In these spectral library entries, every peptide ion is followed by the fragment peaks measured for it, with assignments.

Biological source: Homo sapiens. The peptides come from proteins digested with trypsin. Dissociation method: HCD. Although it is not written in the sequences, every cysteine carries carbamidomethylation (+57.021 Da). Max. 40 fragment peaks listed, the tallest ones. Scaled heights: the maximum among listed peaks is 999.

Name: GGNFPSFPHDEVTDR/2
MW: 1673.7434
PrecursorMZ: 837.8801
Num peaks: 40
120.081 218 imm F
129.102 79
136.076 83
175.118 318 y1
185.092 46 internal PS
209.140 50
229.092 610 b3
229.114 51
234.123 71 internal NF-CO
262.116 46 internal NF
299.139 59
314.149 44
327.132 74
331.139 162
348.165 371 a4
376.161 174 b4
391.191 49 y3
436.197 62 y7^2
445.216 50
619.305 155 y5
650.301 560 y11^2
707.307 73 b7
716.130 43
723.833 75 y12^2
724.339 159
734.325 44 y6
765.390 54
794.321 64
814.375 57
829.380 68
840.392 197
871.386 67 y7
915.426 53
932.521 77
968.438 999 y8
1078.555 75
1115.510 71 y9
1202.536 194 y10
1299.595 808 y11
1302.588 73
Conf.: firm

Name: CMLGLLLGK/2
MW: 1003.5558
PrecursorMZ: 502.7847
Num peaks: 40
70.066 357
72.081 282
74.061 34
84.045 66
84.081 196 imm K-NH3
86.097 904 imm L/I
120.081 443
129.102 278 y1-H2O
130.086 84 y1-NH3
133.043 248 a1
136.075 177
147.112 183 y1
159.091 33
171.113 30 internal LG
173.074 41
177.102 241
183.149 29
186.123 86 y2-H2O
199.053 124
201.070 28
201.123 30
204.134 350 y2
216.080 999
226.154 69
244.165 197
247.055 29
247.110 28
264.083 491 a2
284.196 230 internal LGL
292.078 331 b2
317.218 267 y3
369.285 71
397.279 117 internal LGLL
405.160 83 b3
430.301 101 y4
493.776 37 prec-H2O^2
543.385 33 y5
600.404 307 y6
713.488 338 y7
844.526 38 y8
Conf.: firm

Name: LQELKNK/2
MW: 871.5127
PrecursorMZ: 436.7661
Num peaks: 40
122.082 258
129.103 380 y1-H2O
131.118 411
147.114 62 y1
208.953 44
210.951 236
212.948 82
225.123 264 b2-NH3
242.151 500 b2
242.188 44 internal LK
243.151 42
258.110 38 internal QE
261.156 232 y2
282.605 40
314.961 53
324.913 46
356.203 36
358.118 52
362.211 51
362.708 54
371.221 51 y6-H2O^2
371.711 353 y6-NH3^2
380.222 183 y6^2
389.253 147 y3
410.239 44
410.737 52
418.148 59
418.200 186
419.248 247
431.026 37
468.249 45
475.606 44
502.338 263 y4
542.593 43
613.371 270 y5-H2O
631.379 999 y5
726.398 46
742.409 247 y6-NH3
759.430 247 y6
841.436 43
Conf.: firm